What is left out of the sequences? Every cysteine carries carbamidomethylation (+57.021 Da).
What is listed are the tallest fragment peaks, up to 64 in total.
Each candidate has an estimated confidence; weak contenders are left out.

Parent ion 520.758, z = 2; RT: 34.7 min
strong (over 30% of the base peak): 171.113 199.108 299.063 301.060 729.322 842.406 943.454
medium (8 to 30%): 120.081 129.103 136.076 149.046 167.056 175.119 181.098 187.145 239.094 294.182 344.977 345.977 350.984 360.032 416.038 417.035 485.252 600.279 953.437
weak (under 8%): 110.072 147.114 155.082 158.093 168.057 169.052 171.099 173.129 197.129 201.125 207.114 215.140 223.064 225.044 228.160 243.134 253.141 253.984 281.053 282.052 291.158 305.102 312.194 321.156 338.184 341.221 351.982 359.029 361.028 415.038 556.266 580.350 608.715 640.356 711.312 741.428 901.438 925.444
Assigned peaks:
y1: 175.119
y2: 338.184
y3: 485.252
y4: 600.279
y5: 729.322
y6: 842.406
y7: 943.454
b2: 199.108
b3: 312.194
b5: 556.266
y1-NH3: 158.093
y2-NH3: 321.156
y5-H2O: 711.312
y7-H2O: 925.444
b2-H2O: 181.098
b3-H2O: 294.182
a2: 171.113
int. TI-CO: 187.145
int. TI-H2O: 197.129
int. TI: 215.140
int. IE: 243.134
imm(F): 120.081
imm(Y): 136.076
Peptide candidates: {"PTIEDFYR": 0.99}
Mods: none
Molecular formula: C48H69N11O15
Matched intensity: 57%
Order taken from the database: none

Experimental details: Organism of origin: Homo sapiens. Peptide fragmentation: HCD.